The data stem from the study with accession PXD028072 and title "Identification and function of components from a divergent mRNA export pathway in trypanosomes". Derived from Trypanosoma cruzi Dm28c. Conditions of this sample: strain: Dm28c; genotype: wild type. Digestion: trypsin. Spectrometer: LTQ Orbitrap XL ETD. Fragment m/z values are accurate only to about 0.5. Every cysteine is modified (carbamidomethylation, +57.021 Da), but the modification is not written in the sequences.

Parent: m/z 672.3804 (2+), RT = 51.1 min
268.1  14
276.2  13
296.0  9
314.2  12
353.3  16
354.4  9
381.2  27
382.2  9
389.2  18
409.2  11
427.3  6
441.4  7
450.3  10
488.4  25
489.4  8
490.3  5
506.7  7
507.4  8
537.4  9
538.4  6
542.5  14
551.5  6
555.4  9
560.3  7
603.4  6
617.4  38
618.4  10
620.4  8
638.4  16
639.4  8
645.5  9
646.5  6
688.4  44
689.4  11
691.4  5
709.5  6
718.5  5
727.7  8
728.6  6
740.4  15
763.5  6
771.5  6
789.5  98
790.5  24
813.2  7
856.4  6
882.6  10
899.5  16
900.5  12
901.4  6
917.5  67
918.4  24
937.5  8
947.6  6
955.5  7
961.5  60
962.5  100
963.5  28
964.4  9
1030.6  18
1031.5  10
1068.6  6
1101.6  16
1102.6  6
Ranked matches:
1) ELALQTAEVITR (99%)
Labelled peaks:
276.2  y2
314.2  b3
389.2  y3
409.2  b4-H2O
427.3  b4
488.4  y4
489.4  y4 13C
537.4  b5-H2O
542.5  y10-H2O^2+
551.5  y10^2+
555.4  b5
617.4  y5
618.4  y5 13C
638.4  b6-H2O
688.4  y6
689.4  y6 13C
709.5  b7-H2O
771.5  y7-H2O
789.5  y7
790.5  y7 13C
856.4  b8
899.5  y8-H2O
917.5  y8
918.4  y8 13C
937.5  b9-H2O
955.5  b9
1030.6  y9
1031.5  y9 13C
1068.6  b10
1101.6  y10
1102.6  y10 13C